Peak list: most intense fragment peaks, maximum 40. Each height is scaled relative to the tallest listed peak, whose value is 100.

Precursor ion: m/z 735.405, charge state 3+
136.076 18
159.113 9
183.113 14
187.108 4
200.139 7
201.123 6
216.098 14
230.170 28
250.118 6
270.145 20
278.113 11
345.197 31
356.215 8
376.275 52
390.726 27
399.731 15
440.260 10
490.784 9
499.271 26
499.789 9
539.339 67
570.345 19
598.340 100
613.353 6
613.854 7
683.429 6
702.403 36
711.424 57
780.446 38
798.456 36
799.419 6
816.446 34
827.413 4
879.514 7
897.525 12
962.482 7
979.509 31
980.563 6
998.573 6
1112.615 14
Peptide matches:
1. (+229.16)-DPGVISVTNIYNYYK(+229.16)	almost certain
Calculated monoisotopic mass: 2203.1931 Da; Cleavages seen: 13 of 14; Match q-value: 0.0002; Protein: Probable transaldolase (Taldo, Q9W1G0); Residues: 211-225; Protein's organism: Drosophila melanogaster; Residues whose order the peaks leave open: P2-G3
Peak annotations:
immonium Y 136.076
internal SV-CO 159.113
internal IS-H2O 183.113
internal SV 187.108
internal IS 201.123
internal TN 216.098
tag ion 230.170
internal YN-CO 250.118
internal YN 278.113
b1 345.197
y1 376.275
b3 499.271
y2 539.339
a4 570.345
b4 598.340
a5 683.429
y3 702.403
b5 711.424
b6-H2O 780.446
b6 798.456
y4-NH3 799.419
y4 816.446
b7-H2O 879.514
b7 897.525
y5-NH3 962.482
y5 979.509
b8-H2O 980.563
b8 998.573
b9 1112.615

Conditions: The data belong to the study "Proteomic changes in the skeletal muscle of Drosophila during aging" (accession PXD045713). Source species: Drosophila melanogaster. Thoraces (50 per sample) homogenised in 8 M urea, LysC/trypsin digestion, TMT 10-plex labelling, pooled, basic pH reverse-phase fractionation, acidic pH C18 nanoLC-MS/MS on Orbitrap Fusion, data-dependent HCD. The sample: run type: fraction series; strain: w1118; material: thorax (skeletal muscle), male; mixed conditions: age 1 week and 8 weeks; fraction: 2. Protein digestion was performed with trypsin. Which instrument and fragmentation? Orbitrap Fusion and HCD.